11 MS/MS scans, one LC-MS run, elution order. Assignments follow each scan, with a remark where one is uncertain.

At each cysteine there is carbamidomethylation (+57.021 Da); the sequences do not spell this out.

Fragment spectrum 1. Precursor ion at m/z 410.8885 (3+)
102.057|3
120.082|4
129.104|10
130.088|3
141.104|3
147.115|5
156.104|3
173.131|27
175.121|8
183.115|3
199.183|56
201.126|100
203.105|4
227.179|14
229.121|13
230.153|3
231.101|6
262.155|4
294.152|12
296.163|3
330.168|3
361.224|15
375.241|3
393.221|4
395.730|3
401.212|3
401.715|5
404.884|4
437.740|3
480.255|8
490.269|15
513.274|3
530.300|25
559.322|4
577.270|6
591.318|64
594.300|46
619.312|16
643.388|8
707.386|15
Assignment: QDLNEELKNK (0.60); else KLFM[+15.9949]TNAFSR (0.05)
Peak assignments for the first candidate: 147.115 [y1], 437.740 [y7^2+], 130.088 [y1-NH3], 404.884 [p-H2O^3+], 102.057 [Imm-E]

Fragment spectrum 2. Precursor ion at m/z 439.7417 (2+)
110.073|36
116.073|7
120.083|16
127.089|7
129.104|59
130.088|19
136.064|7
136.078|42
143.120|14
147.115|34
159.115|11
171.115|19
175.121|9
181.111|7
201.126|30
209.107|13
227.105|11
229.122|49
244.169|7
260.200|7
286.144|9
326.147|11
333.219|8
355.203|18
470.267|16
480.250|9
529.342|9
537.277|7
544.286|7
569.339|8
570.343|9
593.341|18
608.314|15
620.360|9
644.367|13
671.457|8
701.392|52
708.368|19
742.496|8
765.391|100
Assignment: IGDIM[+15.9949]SVK (0.99)
Modified residues: oxidation on M5 | Formula: C37H67N9O13S | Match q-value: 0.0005 | Residues whose order the peaks leave open: S6-V7
Peak assignments: 147.115 [y1], 333.219 [y3], 480.250 [y4], 593.341 [y5], 708.368 [y6], 765.391 [y7], 171.115 [b2], 286.144 [b3], 129.104 [y1-H2O], 130.088 [y1-NH3], 529.342 [y5-CH4SO], 644.367 [y6-CH4SO], 701.392 [y7-CH4SO], 143.120 [a2]

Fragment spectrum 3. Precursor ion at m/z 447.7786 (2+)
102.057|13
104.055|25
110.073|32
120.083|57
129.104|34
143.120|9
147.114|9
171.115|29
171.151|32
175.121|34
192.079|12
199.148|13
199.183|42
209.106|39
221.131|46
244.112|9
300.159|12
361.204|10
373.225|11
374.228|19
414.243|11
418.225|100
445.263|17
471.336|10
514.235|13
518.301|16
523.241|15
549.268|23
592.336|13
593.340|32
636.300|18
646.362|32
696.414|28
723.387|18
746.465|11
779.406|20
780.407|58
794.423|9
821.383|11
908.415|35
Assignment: VVALDLHK (0.90)
Modified residues: none | Formula: C41H71N11O11 | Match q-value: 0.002 | Residues whose order the peaks leave open: A3-H7
Peak assignments: 147.114 [y1], 696.414 [y6], 171.151 [a2], 110.073 [Imm-H]

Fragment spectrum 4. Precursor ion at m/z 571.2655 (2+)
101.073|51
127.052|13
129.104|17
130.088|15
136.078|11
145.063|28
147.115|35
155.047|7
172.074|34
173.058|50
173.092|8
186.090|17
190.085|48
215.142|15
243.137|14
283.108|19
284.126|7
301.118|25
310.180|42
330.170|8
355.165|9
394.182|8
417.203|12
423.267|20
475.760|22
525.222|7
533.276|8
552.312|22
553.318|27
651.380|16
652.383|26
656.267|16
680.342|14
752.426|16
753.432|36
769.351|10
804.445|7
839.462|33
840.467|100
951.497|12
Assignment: EATAIMMSCK (0.90)
Modified residues: only the fixed ones | Formula: C45H80N12O16S3 | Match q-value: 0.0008 | Residues whose order the peaks leave open: E1-A4, S8-C9
Peak assignments: 147.115 [y1], 394.182 [y3], 525.222 [y4], 656.267 [y5], 769.351 [y6], 129.104 [y1-H2O], 130.088 [y1-NH3], 284.126 [b3-H2O], 355.165 [b4-H2O], 173.092 [a2]
Further peaks fit a co-eluting peptide: DGQSTVELYK, charge 2, m/z 570.29; its peaks: 173.058 [b2], 301.118 [b3], 310.180 [y2], 423.267 [y3], 552.312 [y4], 651.380 [y5], 752.426 [y6], 839.462 [y7]

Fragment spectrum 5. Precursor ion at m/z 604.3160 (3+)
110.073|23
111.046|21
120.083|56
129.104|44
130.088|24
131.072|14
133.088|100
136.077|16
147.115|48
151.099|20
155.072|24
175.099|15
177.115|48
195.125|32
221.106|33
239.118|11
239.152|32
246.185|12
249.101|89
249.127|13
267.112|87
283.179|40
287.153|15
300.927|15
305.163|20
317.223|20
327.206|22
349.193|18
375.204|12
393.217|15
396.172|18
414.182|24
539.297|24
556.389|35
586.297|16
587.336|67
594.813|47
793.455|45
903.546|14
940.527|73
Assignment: M[+15.9949]QNGGWAFSM[+15.9949]IPAIKK (0.60)
Peak assignments: 147.115 [y1], 556.389 [y5], 903.546 [y8], 130.088 [y1-NH3], 120.083 [Imm-F]

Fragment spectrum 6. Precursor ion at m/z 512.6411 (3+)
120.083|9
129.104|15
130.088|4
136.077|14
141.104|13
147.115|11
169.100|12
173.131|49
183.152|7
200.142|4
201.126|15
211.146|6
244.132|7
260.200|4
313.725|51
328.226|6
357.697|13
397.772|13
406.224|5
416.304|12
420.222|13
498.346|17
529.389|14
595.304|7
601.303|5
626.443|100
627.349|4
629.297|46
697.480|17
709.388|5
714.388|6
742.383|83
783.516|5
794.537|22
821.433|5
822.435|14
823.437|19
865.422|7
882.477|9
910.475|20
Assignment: DLRDELPAPLLRK (0.99)
Modified residues: none | Formula: C68H118N20O20 | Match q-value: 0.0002 | Residues whose order the peaks leave open: D1-E5, L11-R12
Peak assignments: 147.115 [y1], 416.304 [y3], 529.389 [y4], 626.443 [y5], 313.725 [y5^2+], 697.480 [y6], 794.537 [y7], 397.772 [y7^2+], 629.297 [b5], 742.383 [b6], 420.222 [b7^2+], 910.475 [b8], 129.104 [y1-H2O], 130.088 [y1-NH3], 200.142 [y3-NH3^2+], 821.433 [b7-H2O], 201.126 [a2], 601.303 [a5], 714.388 [a6], 882.477 [a8], 141.104 [internal PA-CO], 169.100 [internal PA], 183.152 [internal LP-CO], 211.146 [internal LP]

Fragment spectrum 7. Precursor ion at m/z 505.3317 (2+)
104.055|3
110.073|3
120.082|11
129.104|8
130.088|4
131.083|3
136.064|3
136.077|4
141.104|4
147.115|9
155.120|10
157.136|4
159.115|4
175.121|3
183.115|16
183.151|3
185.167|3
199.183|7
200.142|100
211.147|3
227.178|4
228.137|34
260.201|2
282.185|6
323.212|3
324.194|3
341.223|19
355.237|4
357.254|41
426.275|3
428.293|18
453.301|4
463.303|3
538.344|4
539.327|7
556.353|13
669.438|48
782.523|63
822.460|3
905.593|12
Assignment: NLLLQAPLK (0.99)
Modified residues: none | Formula: C47H84N12O12 | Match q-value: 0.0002 | Residues whose order the peaks leave open: N1-L2
Peak assignments: 147.115 [y1], 260.201 [y2], 357.254 [y3], 428.293 [y4], 556.353 [y5], 669.438 [y6], 782.523 [y7], 228.137 [b2], 341.223 [b3], 129.104 [y1-H2O], 130.088 [y1-NH3], 539.327 [y5-NH3], 323.212 [b3-H2O], 324.194 [b3-NH3], 200.142 [a2], 183.151 [internal PL-CO], 199.183 [internal LL-CO], 211.147 [internal PL], 227.178 [internal LL], 282.185 [internal APL], 355.237 [internal LLQ], 426.275 [internal LLQA]

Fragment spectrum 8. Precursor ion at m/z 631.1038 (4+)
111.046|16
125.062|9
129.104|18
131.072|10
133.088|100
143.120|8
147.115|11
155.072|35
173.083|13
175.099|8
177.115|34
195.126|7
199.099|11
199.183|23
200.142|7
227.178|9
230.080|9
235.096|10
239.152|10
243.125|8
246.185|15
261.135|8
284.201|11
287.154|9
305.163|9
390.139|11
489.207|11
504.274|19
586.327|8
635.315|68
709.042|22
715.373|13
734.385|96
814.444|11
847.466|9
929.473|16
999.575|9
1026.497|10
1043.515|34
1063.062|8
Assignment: IIGLPGDTIVYKEDQLYVNDKK (0.60)
Peak assignments: 147.115 [y1], 1063.062 [y18^2+], 709.042 [y18^3+], 227.178 [b2], 284.201 [b3], 129.104 [y1-H2O], 586.327 [y5-NH3], 199.183 [a2]
Further peaks fit a co-eluting peptide: GDTAKIEVDNIVMEEVK, charge 3, m/z 630.66; its peaks: 246.185 [y2], 504.274 [y4], 635.315 [y5], 715.373 [b7], 734.385 [y6], 814.444 [b8], 847.466 [y7], 929.473 [b9], 1043.515 [b10]

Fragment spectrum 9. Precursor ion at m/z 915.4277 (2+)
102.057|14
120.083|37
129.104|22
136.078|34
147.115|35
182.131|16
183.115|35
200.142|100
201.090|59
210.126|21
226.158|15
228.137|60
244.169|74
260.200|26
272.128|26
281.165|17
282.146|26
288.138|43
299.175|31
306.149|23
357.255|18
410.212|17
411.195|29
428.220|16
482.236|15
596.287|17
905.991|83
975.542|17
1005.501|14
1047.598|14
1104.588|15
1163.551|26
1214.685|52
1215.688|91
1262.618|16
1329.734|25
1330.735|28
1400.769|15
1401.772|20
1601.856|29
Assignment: GTFMMVFDHYEDLPK (0.90)
Modified residues: none | Formula: C84H120N18O24S2 | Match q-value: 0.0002 | Residues whose order the peaks leave open: G1-F3, F7-D12
Peak assignments: 147.115 [y1], 244.169 [y2], 357.255 [y3], 1163.551 [y9], 1262.618 [y10], 306.149 [b3], 129.104 [y1-H2O], 226.158 [y2-H2O], 288.138 [b3-H2O], 102.057 [Imm-E], 120.083 [Imm-F], 136.078 [Imm-Y]

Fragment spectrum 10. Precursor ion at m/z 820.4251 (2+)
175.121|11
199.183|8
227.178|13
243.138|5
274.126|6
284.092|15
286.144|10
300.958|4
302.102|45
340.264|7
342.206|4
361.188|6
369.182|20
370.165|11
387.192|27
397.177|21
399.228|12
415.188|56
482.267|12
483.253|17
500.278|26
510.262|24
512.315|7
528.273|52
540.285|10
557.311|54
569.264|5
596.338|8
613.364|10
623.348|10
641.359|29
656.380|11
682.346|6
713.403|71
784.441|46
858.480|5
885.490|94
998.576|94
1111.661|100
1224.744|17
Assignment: LCYTMLLENGLNAK (0.60)
Peak assignments: 858.480 [y8], 274.126 [b2]

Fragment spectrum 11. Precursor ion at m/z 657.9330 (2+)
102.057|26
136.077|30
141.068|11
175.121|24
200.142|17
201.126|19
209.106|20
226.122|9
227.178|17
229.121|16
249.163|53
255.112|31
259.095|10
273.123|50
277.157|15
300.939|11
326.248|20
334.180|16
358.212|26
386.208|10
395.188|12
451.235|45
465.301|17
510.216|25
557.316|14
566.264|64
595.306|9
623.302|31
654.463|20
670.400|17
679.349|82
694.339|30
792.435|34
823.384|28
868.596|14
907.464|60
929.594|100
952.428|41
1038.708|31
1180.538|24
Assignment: YIGLTIPVVLVK (0.90)
Modified residues: none | Formula: C65H111N13O15 | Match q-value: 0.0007 | Residues whose order the peaks leave open: Y1-I2, T5-I6, P7-K12
Peak assignments: 654.463 [y6], 868.596 [y8], 1038.708 [y10], 277.157 [b2], 334.180 [b3], 249.163 [a2], 136.077 [Imm-Y]

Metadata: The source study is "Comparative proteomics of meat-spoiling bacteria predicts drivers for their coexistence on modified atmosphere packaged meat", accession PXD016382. The protease used was trypsin. Spectra were recorded on Q Exactive HF-X using HCD fragmentation.